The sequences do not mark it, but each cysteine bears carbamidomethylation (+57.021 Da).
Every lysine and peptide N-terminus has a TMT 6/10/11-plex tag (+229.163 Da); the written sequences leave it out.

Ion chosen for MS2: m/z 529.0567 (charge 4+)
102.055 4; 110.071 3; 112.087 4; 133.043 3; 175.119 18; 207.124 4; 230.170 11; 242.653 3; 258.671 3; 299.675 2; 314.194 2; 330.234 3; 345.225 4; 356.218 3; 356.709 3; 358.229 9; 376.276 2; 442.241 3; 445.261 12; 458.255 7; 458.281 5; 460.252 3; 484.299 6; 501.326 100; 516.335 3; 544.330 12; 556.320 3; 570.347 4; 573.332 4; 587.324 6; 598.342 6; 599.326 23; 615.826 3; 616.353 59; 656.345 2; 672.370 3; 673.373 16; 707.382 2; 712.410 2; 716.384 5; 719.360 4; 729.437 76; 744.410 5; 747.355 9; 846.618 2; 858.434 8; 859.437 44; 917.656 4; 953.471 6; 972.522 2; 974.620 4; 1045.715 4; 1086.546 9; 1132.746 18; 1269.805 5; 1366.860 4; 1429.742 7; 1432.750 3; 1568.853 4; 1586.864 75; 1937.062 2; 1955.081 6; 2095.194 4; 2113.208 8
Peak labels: y1 (376.276), y3 (846.618), y4 (917.656), y5 (1045.715), y6 (1132.746), y7 (1269.805), y8 (1366.860), b2 (458.281), b3 (587.324), b4 (747.355), a4 (719.360), precursor (2113.208), immonium E (102.055), immonium H (110.071), immonium C(cam) (133.043), whole tag (230.170)
Putative peptide: LDECPHSQALKK [90%]
Modified residues: only the fixed ones
Elemental formula: C84[13C]12H160N21[15N]3O26S
Bond coverage: 9 of 11
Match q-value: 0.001
From protein: Anterior gradient protein 2 homolog (AGR2, O95994)
Location: 78-89
Species: Homo sapiens
Peptide ends: one end was not made by the enzyme
Stretches of unproven order: L1-D2, L10-K11

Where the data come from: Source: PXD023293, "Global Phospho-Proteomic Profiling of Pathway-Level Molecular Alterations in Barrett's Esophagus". The sample was prepared from Homo sapiens. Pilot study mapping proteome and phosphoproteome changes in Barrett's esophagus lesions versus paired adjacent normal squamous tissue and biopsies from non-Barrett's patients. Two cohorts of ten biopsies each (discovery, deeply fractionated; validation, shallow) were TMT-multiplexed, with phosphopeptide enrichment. Conditions of this sample: material: esophageal biopsy; multiplexed: Barrett's esophagus, paired adjacent normal and non-Barrett's control biopsies. The protein sample was treated with trypsin for digestion. What were the spectra measured on? Q Exactive HF-X. The peak lists were processed by MaxQuant, which moves fragments of known charge to their 1+ m/z.